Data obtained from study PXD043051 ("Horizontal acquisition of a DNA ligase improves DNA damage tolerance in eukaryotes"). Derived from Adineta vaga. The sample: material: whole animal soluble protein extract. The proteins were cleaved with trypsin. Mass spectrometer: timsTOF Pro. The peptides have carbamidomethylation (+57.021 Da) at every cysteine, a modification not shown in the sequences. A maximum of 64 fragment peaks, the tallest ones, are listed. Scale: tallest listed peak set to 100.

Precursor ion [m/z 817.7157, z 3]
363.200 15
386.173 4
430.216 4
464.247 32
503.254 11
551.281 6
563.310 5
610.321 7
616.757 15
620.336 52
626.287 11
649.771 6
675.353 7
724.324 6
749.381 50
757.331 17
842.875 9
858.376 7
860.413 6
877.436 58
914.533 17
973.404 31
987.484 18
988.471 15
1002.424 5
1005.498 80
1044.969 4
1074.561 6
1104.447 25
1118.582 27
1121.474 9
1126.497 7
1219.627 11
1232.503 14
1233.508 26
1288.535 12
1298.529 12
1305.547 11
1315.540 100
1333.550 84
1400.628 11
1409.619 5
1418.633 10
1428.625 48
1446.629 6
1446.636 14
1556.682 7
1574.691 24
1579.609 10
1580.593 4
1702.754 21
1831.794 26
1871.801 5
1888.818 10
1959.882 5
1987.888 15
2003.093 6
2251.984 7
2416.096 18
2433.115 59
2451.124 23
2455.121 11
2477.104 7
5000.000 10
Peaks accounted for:
363.200 y3 +STR
464.247 y4 +T
563.310 y5 +V
620.336 y6 +G
749.381 y7 +E
877.436 y8 +Q
1005.498 y9 +Q
503.254 y9^2+
1118.582 y10 +I
1219.627 y11 +T
610.321 y11^2+
626.287 b7
757.331 b8 +M
858.376 b9 +T
973.404 b10 +D
1104.447 b11 +M
1232.503 b12 +Q
616.757 b12^2+
1333.550 b13 +T
1446.636 b14 +I
1574.691 b15 +Q
1702.754 b16 +Q
1831.794 b17 +E
1888.818 b18 +G
1987.888 b19 +V
1044.969 b20^2+ +T
860.413 y8-17
430.216 y8-18^2+
987.484 y9-18
988.471 y9-17
551.281 y10-17^2+
1315.540 b13-18
1428.625 b14-18
1556.682 b15-18
842.875 b16-18^2+
1871.801 b18-17
1418.633 a14
1959.882 a19
2451.124 p
Shortlist:
1. SGVSHSAMTDMQTIQQEGVTSTR [confident]
PTMs: none; Formula: C97H163N31O39S2; Calculated mass: 2450.1166 Da; Error: +3.5 ppm; Intensity explained: 77%; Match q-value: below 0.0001; Observed mass: 2450.125 Da